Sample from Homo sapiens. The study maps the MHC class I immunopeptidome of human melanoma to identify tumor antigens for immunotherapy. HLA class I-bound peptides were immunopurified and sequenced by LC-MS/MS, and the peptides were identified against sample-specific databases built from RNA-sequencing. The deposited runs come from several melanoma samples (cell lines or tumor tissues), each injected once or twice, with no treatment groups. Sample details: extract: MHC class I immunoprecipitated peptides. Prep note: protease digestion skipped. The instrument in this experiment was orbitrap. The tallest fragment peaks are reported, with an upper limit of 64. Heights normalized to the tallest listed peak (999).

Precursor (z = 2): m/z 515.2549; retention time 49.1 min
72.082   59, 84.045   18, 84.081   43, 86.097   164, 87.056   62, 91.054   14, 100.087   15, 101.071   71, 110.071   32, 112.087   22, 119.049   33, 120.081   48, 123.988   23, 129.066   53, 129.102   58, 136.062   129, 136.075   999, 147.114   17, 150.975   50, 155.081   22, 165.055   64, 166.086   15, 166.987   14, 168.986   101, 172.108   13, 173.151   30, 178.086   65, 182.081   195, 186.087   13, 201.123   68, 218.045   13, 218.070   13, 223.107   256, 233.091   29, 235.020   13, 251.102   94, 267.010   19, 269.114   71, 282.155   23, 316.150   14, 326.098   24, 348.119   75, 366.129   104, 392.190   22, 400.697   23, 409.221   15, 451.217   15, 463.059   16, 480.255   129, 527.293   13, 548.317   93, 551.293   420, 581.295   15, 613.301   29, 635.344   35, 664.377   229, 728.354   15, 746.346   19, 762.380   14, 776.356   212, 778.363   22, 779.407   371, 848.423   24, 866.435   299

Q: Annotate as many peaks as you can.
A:
* 182.081 = y(1)
* 409.221 = y(3)
* 480.255 = y(4)
* 551.293 = y(5)
* 664.377 = y(6)
* 779.407 = y(7)
* 866.435 = y(8)
* 251.102 = b(2)
* 366.129 = b(3)
* 848.423 = b(8)
* 392.190 = y(3)-NH3
* 762.380 = y(7)-NH3
* 233.091 = b(2)-H2O
* 348.119 = b(3)-H2O
* 223.107 = a(2)
* 316.150 = internal-SDI
* 86.097 = imm. L/I
* 112.087 = imm. R-NH3
* 136.075 = imm. Y

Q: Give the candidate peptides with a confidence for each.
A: YSDIAARAY [99%]

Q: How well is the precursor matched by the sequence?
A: Theoretical m/z 515.2536; mass error +2.5 ppm.

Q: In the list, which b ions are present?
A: b2, b3 and b8.

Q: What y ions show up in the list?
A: y1, y3, y4, y5, y6, y7 and y8.

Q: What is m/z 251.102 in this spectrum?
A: m/z 251.102 is due to b(2), that is, the first 2 residues (YS), charge 1+.